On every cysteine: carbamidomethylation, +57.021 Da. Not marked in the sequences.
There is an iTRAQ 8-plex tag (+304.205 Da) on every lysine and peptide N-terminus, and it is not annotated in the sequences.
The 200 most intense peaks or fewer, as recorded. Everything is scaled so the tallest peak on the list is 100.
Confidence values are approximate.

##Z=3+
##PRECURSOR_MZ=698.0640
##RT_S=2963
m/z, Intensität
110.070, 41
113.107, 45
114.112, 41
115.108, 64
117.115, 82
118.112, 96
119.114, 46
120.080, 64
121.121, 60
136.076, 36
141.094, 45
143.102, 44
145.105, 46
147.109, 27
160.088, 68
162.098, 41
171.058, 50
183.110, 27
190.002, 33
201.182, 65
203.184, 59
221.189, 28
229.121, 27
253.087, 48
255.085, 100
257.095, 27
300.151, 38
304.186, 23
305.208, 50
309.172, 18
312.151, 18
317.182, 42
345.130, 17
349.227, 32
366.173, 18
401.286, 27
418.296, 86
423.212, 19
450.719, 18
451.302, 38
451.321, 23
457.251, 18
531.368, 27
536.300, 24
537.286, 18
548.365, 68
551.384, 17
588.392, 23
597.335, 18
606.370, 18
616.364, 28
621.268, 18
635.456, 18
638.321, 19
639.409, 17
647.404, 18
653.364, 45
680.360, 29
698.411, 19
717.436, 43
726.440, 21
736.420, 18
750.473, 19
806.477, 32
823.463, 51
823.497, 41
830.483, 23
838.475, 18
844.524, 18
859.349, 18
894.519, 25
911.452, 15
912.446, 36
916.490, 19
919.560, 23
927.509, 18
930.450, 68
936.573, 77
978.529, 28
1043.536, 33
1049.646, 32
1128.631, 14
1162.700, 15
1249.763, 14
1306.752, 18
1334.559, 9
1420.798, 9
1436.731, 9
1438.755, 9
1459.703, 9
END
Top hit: IM(+15.99)DYSLLLGIHDIIR
Est. probability: 99%
Runners-up: none close
Molecular formula: C88[13C]7H158N23[15N]O26S; Precursor error: -0.2 ppm; Explained intensity: 33%; Bonds covered: 8 of 14; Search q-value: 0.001; Protein: Phosphatidylinositol 5-phosphate 4-kinase type-2 gamma (Pip4k2c, Q91XU3); Order not shown by the fragments: M2-D3, L8-I10, H11-D12, I13-R15
Marked peaks:
- 110.070: Imm-H
- 113.107: reporter
- 114.112: reporter
- 115.108: reporter
- 117.115: reporter
- 118.112: reporter
- 119.114: reporter
- 121.121: reporter
- 136.076: Imm-Y
- 401.286: y3
- 418.296: b1
- 616.364: b3-CH4SO
- 653.364: y5
- 680.360: b3
- 912.446: b5-H2O
- 930.450: b5
- 936.573: y8
- 1043.536: b6
- 1049.646: y9
- 1249.763: y11

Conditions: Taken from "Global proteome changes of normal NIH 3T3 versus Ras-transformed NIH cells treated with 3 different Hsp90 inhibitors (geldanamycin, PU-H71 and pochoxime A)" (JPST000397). The origin of the sample is Mus musculus. Recorded for this sample: material: cultured fibroblast cells; time: 24 h treatment; medium: DMEM with 10% fetal bovine serum; mixed in run: normal NIH-3T3 and Ras-transformed NIH-3T3 cells treated with vehicle (DMSO), geldanamycin, PU-H71 or pochoxime A. Proteins were proteolysed with trypsin. What were the spectra measured on? TripleTOF 5600.